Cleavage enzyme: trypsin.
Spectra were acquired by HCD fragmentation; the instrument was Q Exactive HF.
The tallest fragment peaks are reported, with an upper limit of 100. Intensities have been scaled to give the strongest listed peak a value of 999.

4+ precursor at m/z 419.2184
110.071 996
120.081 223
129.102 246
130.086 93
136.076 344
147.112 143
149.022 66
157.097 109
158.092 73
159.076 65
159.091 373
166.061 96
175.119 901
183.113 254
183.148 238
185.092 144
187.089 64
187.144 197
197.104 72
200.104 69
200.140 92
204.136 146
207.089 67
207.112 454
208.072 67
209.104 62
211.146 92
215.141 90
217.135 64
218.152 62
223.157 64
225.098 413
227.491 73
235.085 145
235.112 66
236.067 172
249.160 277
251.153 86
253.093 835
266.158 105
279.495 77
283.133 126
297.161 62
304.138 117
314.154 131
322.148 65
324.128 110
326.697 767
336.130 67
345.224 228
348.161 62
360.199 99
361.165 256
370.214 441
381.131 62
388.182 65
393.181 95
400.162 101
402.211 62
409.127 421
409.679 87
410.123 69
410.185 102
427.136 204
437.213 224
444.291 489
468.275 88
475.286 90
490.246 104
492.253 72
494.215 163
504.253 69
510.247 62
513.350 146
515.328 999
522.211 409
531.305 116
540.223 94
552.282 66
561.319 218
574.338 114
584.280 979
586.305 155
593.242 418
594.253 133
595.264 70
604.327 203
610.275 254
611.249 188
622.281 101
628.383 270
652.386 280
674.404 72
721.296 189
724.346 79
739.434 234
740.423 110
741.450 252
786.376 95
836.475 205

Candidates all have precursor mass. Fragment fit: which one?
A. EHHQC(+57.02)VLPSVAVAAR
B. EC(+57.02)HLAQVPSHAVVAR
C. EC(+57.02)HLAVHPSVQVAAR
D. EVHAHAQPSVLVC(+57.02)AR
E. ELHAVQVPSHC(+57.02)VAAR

B (EC(+57.02)HLAQVPSHAVVAR). Match counts for b and y ions: 1 for A, 12 for B, 5 for C, 2 for D and 1 for E.

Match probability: 0.99
Fragment ions:
- imm H, 110.071
- y1-NH3, 158.092
- y1, 175.119
- y8+++, 279.495
- int(PSH-H2O), 304.138
- int(PSH), 322.148
- y6++, 326.697
- y3, 345.224
- y7++, 370.214
- b3-H2O, 409.127
- b3, 427.136
- y4, 444.291
- y9++, 468.275
- int(PSHAV), 492.253
- y5, 515.328
- b4-H2O, 522.211
- b4, 540.223
- y6, 652.386
- y8, 836.475